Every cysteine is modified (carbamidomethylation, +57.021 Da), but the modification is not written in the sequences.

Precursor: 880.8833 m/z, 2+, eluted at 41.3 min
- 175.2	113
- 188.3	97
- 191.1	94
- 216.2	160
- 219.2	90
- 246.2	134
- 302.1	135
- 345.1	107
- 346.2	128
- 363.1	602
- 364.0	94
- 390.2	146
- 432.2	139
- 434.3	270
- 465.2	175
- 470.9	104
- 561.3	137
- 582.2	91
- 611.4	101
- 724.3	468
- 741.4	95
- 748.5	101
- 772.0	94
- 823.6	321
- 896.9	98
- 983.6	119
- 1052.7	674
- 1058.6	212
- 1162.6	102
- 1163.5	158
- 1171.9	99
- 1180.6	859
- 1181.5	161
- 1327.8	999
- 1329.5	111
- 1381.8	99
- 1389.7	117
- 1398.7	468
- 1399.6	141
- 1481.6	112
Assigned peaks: 175.2 [y(1)], 188.3 [a(2)], 216.2 [b(2)], 246.2 [y(2)], 345.1 [b(3)-H2O], 346.2 [b(3)-NH3], 363.1 [b(3)], 364.0 [b(3) 13C], 432.2 [y(3)], 434.3 [b(4)], 561.3 [y(4)], 724.3 [y(5)], 823.6 [y(6)], 1052.7 [y(8)], 1162.6 [y(9)-H2O], 1163.5 [y(9)-NH3], 1180.6 [y(9)], 1181.5 [y(9) 13C], 1327.8 [y(10)], 1329.5 [b(11)], 1381.8 [y(11)-NH3], 1398.7 [y(11)], 1399.6 [y(11) 13C]
Best match: NTM(ox)AFQNDVYEWAR (prob. 99%)
Modifications: oxidation on M3 | Molecular formula: C77H109N21O25S | Calculated mass: 1759.7624 Da | Precursor error: -5.9 ppm | Bonds covered: 11 of 13 | Source protein: Stearoyl-CoA desaturase (SCD, O00767) | Position in protein: 142-155 | Protein's organism: Homo sapiens | Precursor neutral mass: 1759.752 Da

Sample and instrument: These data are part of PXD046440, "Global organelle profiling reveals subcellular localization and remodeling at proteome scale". The study's record names Homo sapiens and Human coronavirus OC43. Sample details: strain: HEK293; material: cells. The proteins were cleaved with trypsin. How were the spectra acquired? On Orbitrap Fusion Lumos, using HCD. MS2 resolution: low (0.5 m/z tolerance).